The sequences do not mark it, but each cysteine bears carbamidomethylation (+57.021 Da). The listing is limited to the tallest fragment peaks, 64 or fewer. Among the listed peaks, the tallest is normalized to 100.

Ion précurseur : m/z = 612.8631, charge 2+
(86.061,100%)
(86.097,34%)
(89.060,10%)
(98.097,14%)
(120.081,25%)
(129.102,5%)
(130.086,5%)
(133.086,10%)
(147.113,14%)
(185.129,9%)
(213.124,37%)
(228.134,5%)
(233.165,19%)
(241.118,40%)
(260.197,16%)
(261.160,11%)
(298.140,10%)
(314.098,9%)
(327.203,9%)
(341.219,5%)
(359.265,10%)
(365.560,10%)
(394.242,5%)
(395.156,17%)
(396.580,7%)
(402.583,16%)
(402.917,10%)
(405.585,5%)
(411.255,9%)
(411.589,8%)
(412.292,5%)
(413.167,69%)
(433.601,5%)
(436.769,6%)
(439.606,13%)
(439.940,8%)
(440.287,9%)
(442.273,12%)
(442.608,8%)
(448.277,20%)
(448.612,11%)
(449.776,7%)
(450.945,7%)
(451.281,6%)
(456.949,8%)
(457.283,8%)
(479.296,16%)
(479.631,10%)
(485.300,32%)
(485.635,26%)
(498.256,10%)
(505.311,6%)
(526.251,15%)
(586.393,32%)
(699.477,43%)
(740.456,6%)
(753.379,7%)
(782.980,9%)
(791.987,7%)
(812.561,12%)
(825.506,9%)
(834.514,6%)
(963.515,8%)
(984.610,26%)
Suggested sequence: [Delta:H(2)C(2)]-VDGDILGGIVIK
Probability: 85%
Calculated monoisotopic mass: 1223.7125 Da | Share of listed intensity explained: 45% | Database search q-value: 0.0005 | Precursor neutral mass: 1223.712 Da | Order taken from the database: V1-D2
Ions assigned: 86.097 [Imm-L/I] | 98.097 [a1] | 129.102 [y1-H2O] | 130.086 [y1-NH3] | 147.113 [y1] | 213.124 [a2] | 228.134 [internal LGG] | 241.118 [b2] | 260.197 [y2] | 298.140 [b3] | 327.203 [internal GGIV] | 341.219 [internal ILGG] | 359.265 [y3] | 395.156 [b4-H2O] | 413.167 [b4] | 498.256 [a5] | 526.251 [b5] | 586.393 [y6] | 699.477 [y7] | 753.379 [b8] | 812.561 [y8] | 984.610 [y10]

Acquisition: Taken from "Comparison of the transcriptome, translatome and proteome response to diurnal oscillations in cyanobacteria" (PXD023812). The sample analysed here came from Synechocystis sp. PCC 6803 substr. GT-I. Sample details: strain: PCC 6803 substrain GT-I; material: cells; medium: BG-11; setting: turbidostat photobioreactor, artificial day-night light regime, 7% CO2. The proteins were cleaved with trypsin. The peptide ions were fragmented by HCD; the mass spectrometer was Q Exactive HF.